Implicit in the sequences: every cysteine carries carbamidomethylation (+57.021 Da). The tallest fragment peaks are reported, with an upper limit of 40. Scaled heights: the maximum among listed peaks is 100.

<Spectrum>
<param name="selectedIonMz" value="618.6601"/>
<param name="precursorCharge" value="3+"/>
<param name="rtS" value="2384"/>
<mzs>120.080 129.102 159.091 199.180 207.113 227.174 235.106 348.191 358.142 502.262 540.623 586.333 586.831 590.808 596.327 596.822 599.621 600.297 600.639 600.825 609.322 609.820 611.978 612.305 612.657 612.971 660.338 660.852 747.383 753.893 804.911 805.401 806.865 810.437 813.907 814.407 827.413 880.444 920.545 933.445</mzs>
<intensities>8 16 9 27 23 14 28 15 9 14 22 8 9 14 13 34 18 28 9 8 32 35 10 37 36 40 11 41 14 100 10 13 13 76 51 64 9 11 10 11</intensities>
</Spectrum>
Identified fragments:
| m/z | ion |
|---|---|
| 120.08 | immonium F |
| 129.10 | y1-H2O |
| 159.09 | immonium W |
| 207.11 | a2 |
| 235.11 | b2 |
| 348.19 | b3 |
| 540.62 | y13 3+ |
| 596.82 | y10 2+ |
| 612.66 | precursor-H2O 3+ |
| 660.85 | y11 2+ |
| 753.89 | y12 2+ |
| 810.44 | y13 2+ |
Potential peptides:
#1 SFLWQAQSFRSQLQK | strong
PTMs: none
Calculated monoisotopic mass: 1852.9584 Da
Error: +0.0 ppm
Explained intensity: 43%
Bond coverage: 4 of 14
Measured neutral mass: 1852.958 Da
Order not fixed by the main ion series: S1-F2, A6-K15

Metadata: Sample details: run type: standard. These are HCD spectra. The sample consists of synthetic peptides.